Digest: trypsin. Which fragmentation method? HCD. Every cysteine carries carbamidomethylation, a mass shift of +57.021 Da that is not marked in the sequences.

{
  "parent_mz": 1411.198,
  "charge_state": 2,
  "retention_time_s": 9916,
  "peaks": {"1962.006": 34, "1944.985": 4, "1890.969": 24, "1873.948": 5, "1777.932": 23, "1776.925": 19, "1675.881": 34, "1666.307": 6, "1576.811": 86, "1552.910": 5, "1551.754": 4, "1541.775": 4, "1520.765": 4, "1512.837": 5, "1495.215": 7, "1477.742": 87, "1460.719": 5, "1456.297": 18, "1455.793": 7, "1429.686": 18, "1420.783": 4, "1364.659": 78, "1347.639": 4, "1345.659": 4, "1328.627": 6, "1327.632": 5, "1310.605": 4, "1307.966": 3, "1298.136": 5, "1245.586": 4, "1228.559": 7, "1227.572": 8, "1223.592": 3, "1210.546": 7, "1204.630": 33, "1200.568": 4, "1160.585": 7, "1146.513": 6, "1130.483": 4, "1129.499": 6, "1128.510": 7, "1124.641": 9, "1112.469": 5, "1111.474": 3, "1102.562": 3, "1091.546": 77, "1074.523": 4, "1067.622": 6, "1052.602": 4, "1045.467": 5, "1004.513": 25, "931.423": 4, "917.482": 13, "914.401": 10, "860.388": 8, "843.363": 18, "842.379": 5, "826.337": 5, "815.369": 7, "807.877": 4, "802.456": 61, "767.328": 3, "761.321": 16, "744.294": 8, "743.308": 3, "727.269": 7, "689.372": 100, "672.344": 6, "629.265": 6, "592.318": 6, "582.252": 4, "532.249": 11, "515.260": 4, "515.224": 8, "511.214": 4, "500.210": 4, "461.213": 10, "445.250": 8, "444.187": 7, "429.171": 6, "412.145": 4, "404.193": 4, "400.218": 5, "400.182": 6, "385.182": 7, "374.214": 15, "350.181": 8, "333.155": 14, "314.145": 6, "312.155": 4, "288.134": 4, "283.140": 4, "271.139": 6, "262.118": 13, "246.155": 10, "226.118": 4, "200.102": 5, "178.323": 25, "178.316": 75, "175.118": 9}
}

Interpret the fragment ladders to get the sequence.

Precursor m/z = 1411.198, charge = 2+, neutral mass = 2820.381 Da.

Take water plus a proton (19.018) as the start and read the y series from the C-terminus:
y1 175.118: +156.100 = R
y2 246.155: +71.037 = A
y3 374.214: +128.059 = Q
y4 445.250: +71.036 = A
y5 592.318: +147.068 = F
y6 689.372: +97.054 = P
y7 802.456: +113.084 = L/I
y8 917.482: +115.026 = D
y9 1004.513: +87.031 = S
y10 1091.546: +87.033 = S
y11 1204.630: +113.084 = L/I
y12 1364.659: +160.029 = C(+57.02)
y13 1477.742: +113.083 = L/I
y14 1576.811: +99.069 = V
y15 1675.881: +99.070 = V
y16 1776.925: +101.044 = T
y17 1890.969: +114.044 = N
y18 1962.006: +71.037 = A
MH+ exceeds the last y ion by 859.38, corresponding to residues not identified by this step

b ladder (N-terminus first), start = proton (1.007):
b2 262.118: +261.111 = tentatively F + N, order unknown
b3 333.155: +71.037 = A
b4 461.213: +128.058 = Q
b5 532.249: +71.036 = A
b7 761.321: +229.072 = tentatively D + N, order unknown
b8 860.388: +99.067 = V
b9 931.423: +71.035 = A
b10 1045.467: +114.044 = N
b11 1146.513: +101.046 = T
b12 1245.586: +99.073 = V

Reading, N- to C-terminus: {261.111}AQA{229.072}VANTVVLCLSSDLPFAQAR (unresolved stretches are given as masses). Any L could be I.

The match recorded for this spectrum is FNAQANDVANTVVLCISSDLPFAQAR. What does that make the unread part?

261.111: FN, 261.111 by calculation
229.072: ND, 229.070 by calculation
The whole peptide comes to 2820.386 Da, against 2820.381 measured.

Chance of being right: 99%
Labelled peaks: y1 at 175.118; int AQ at 200.102; y2 at 246.155; b2 at 262.118; int AQA at 271.139; int NAQ at 314.145; b3 at 333.155; y3 at 374.214; int NAQA at 385.182; int ANDV at 400.182; int QAND at 429.171; b4-NH3 at 444.187; y4 at 445.250; b4 at 461.213; b5-NH3 at 515.224; int PFAQA at 515.260; b5 at 532.249; y5 at 592.318; b6-NH3 at 629.265; y6-NH3 at 672.344; y6 at 689.372; b7-H2O at 743.308; b7-NH3 at 744.294; b7 at 761.321; y7 at 802.456; b8-H2O at 842.379; b8-NH3 at 843.363; b8 at 860.388; b9-NH3 at 914.401; y8 at 917.482; b9 at 931.423; y9 at 1004.513; b10 at 1045.467; y10-NH3 at 1074.523; y10 at 1091.546; b11-H2O at 1128.510; b11 at 1146.513; y11 at 1204.630; b12-H2O at 1227.572; b12-NH3 at 1228.559; b12 at 1245.586; b13-NH3 at 1327.632; b13-NH3 13C at 1328.627; y12-NH3 at 1347.639; y12 at 1364.659; y13-NH3 at 1460.719; y13 at 1477.742; y14 at 1576.811; y15 at 1675.881; y16 at 1776.925; y16 13C at 1777.932; y17-NH3 at 1873.948; y17 at 1890.969; y18-NH3 at 1944.985; y18 at 1962.006